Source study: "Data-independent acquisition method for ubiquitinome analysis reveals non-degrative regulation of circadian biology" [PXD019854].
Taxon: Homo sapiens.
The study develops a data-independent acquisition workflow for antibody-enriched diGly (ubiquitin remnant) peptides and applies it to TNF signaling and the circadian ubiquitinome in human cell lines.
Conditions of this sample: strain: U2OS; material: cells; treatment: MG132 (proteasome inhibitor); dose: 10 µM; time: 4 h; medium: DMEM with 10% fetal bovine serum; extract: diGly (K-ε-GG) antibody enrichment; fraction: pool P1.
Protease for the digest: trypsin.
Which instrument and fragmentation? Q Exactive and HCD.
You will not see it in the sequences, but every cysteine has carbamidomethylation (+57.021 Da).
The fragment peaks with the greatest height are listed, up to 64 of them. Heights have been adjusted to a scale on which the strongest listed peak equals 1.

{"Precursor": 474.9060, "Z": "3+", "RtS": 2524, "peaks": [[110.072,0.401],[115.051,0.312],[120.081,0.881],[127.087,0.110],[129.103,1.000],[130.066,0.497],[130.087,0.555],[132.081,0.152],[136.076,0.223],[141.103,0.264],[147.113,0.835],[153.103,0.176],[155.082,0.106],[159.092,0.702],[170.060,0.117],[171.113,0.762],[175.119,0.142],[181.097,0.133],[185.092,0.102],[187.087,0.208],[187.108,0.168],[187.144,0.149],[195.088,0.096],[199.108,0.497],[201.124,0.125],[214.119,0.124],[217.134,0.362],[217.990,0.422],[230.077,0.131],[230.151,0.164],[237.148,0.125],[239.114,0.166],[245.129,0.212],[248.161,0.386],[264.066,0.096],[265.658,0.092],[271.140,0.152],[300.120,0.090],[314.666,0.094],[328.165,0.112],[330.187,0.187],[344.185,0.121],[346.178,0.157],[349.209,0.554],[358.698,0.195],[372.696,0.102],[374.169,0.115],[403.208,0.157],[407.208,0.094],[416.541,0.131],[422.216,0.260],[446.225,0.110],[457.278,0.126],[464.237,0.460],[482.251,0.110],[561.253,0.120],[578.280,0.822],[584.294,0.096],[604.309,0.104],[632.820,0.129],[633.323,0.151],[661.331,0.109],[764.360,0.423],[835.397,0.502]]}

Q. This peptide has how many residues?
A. Peptide length = 11 residues.

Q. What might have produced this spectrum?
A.
  TPFK(+114.04)AWNDTTK [firm]

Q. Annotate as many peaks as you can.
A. y1-H2O 129.103 | F immonium 120.081 | y1 147.113 | y5 578.280 | a2 171.113 | W immonium 159.092 | y1-NH3 130.087 | y3 349.209 | y7 835.397 | b2 199.108 | y4 464.237 | y6 764.360 | y2 248.161 | internal PF-CO 217.134 | internal PF 245.129 | y2-H2O 230.151 | b3 346.178 | b2-H2O 181.097 | internal ND 230.077 | y5-NH3 561.253 | y6-NH3++ 374.169 | b3-H2O 328.165 | y4-H2O 446.225 | y10++ 661.331

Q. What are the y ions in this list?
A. y1, y2, y3, y4, y5, y6, y7 and y10.

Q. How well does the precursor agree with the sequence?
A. Error in ppm: +1.6 (calculated m/z 474.9053).

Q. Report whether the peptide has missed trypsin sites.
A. No, none.

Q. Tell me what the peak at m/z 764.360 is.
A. m/z 764.360 is assigned as y6, that is, the last 6 residues (WNDTTK), charge 1+.